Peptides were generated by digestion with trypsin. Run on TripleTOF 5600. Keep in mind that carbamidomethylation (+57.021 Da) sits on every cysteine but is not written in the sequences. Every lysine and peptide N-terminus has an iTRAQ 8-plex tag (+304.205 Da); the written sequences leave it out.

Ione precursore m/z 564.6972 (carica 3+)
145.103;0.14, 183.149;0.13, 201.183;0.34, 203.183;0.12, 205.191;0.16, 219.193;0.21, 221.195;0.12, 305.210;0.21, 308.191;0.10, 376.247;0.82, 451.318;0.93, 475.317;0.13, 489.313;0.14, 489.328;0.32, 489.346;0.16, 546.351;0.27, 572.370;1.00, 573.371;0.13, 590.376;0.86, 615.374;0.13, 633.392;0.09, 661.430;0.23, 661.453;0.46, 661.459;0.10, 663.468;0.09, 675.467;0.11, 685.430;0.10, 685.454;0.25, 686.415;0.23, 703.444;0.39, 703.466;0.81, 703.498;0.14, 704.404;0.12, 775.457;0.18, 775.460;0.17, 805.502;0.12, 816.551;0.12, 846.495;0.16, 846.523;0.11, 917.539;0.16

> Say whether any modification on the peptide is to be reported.
None.

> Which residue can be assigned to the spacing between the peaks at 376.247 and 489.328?
Between the peaks lies a gap of 113.081, matching leucine or isoleucine (L/I), for which the residue mass is 113.084.

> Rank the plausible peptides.
ALTLIAGSPLK [0.99]

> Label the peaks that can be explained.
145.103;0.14 ?, 183.149;0.13 ?, 201.183;0.34 ?, 203.183;0.12 ?, 205.191;0.16 ?, 219.193;0.21 ?, 221.195;0.12 ?, 305.210;0.21 whole tag, 308.191;0.10 ?, 376.247;0.82 b(1), 451.318;0.93 y(1), 475.317;0.13 ?, 489.313;0.14 ?, 489.328;0.32 b(2), 489.346;0.16 ?, 546.351;0.27 ?, 572.370;1.00 b(3)-H2O, 573.371;0.13 b(3)-H2O iso1, 590.376;0.86 b(3), 615.374;0.13 ?, 633.392;0.09 ?, 661.430;0.23 ?, 661.453;0.46 y(3), 661.459;0.10 ?, 663.468;0.09 ?, 675.467;0.11 a(4), 685.430;0.10 ?, 685.454;0.25 b(4)-H2O, 686.415;0.23 ?, 703.444;0.39 ?, 703.466;0.81 b(4), 703.498;0.14 ?, 704.404;0.12 ?, 775.457;0.18 ?, 775.460;0.17 ?, 805.502;0.12 y(5), 816.551;0.12 b(5), 846.495;0.16 ?, 846.523;0.11 ?, 917.539;0.16 ?

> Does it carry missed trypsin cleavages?
No site was missed.

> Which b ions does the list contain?
b1, b2, b3, b4 and b5.